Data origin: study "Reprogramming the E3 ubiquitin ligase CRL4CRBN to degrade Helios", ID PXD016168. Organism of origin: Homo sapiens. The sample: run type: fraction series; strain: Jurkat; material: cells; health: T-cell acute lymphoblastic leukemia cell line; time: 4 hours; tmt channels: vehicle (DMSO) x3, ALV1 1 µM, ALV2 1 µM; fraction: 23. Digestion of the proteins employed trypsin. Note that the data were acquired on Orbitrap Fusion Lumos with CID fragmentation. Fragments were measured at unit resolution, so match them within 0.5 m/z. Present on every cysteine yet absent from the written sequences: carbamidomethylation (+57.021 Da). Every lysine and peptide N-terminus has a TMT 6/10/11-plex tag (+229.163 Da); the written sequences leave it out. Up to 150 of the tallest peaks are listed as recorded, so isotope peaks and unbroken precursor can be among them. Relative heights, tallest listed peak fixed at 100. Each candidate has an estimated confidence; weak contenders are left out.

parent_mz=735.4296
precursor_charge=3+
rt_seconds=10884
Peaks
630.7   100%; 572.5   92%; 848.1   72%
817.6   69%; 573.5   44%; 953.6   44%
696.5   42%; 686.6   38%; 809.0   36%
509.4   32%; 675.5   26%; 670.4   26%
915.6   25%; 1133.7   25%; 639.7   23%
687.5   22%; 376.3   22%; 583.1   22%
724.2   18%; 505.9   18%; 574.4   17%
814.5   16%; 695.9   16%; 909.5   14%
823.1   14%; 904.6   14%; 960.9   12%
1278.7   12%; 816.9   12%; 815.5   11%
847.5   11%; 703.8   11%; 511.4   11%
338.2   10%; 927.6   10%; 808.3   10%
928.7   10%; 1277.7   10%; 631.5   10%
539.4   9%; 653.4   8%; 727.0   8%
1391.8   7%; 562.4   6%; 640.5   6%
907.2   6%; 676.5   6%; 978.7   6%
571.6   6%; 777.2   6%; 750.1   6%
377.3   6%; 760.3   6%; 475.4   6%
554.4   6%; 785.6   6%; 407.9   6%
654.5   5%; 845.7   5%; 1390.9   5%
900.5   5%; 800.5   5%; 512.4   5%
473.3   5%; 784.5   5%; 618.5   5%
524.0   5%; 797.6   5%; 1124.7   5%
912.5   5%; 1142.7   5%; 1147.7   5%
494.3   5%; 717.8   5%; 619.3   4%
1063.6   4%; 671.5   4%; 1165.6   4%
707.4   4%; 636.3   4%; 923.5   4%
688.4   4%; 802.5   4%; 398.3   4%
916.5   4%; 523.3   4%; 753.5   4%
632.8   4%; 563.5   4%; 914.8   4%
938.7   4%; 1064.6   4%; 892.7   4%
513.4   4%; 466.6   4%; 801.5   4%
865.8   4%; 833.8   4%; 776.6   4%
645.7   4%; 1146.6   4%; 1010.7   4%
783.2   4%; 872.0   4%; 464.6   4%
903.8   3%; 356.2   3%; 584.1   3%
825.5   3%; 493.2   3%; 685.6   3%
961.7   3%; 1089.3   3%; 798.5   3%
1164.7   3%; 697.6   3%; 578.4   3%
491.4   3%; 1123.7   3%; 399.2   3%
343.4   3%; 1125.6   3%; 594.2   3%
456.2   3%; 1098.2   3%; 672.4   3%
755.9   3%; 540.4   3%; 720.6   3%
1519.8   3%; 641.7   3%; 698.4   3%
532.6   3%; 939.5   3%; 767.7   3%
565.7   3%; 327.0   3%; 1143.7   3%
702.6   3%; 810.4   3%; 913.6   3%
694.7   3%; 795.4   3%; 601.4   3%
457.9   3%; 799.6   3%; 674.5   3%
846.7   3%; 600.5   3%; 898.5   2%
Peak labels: y1 376.3, y1 13C 377.3, y2 475.4, y3 572.5, y3 13C 573.5, b9²⁺ 583.1, b4 618.5, b10-H2O²⁺ 630.7, b10²⁺ 639.7, y4 686.6, y4 13C 687.5, b11²⁺ 695.9, y5 814.5, y5 13C 815.5, b13²⁺ 816.9, b6 845.7, b6 13C 846.7, a7 904.6, y6-H2O 909.5, y6 927.6, b8 1063.6, b9 1164.7, b10 1277.7, b11 1390.9
Suggested sequence: STSLLNSMTIIQNPVK
Estimated confidence: 99%
Modified residues: only the fixed ones | Intensity explained: 34% | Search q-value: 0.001 | Protein: Inositol hexakisphosphate and diphosphoinositol-pentakisphosphate kinase 1 (PPIP5K1, Q6PFW1) | Position in protein: 658-673 | Organism: Homo sapiens | Order taken from the database: S1-L4, L5-N6, S7-M8